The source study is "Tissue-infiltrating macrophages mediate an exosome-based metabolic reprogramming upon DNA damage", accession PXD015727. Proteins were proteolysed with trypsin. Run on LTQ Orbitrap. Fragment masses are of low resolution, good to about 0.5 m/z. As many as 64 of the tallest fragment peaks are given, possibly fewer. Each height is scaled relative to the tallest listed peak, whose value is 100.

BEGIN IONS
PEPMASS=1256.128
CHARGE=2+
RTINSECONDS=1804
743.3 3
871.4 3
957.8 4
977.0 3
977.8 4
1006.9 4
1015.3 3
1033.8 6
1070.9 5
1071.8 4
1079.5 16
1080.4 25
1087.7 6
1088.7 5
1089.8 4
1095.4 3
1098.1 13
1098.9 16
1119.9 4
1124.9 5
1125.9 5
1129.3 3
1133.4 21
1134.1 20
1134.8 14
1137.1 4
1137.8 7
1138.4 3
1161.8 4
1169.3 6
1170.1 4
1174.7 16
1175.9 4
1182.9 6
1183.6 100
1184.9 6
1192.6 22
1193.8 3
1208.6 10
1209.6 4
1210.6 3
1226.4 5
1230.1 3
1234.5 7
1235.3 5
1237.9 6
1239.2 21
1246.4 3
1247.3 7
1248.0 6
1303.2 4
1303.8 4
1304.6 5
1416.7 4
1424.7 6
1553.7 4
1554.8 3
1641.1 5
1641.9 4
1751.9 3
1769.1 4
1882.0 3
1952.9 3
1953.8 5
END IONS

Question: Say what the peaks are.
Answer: y9 at 1087.7, y11 at 1303.8, y12 at 1416.7, y13 at 1553.7, y14 at 1641.1, y15 at 1769.1, y16 at 1882.0, y18^2+ at 1079.5, b6 at 743.3, b7 at 871.4, b9 at 1095.4, b10 at 1208.6, b12 at 1424.7, b16 at 1952.9, b18^2+ at 1098.1, b19^2+ at 1133.4, y15-NH3 at 1751.9, p-H2O^2+ at 1247.3, y9 13C at 1088.7, b10 13C at 1209.6, y13 13C at 1554.8, y14 13C at 1641.9

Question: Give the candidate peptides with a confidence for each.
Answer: THDLYIQSHISENREEIEAVK (99%)

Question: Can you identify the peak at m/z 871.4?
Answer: The peak at m/z 871.4 belongs to b7, i.e. the first 7 residues (THDLYIQ), charge 1+.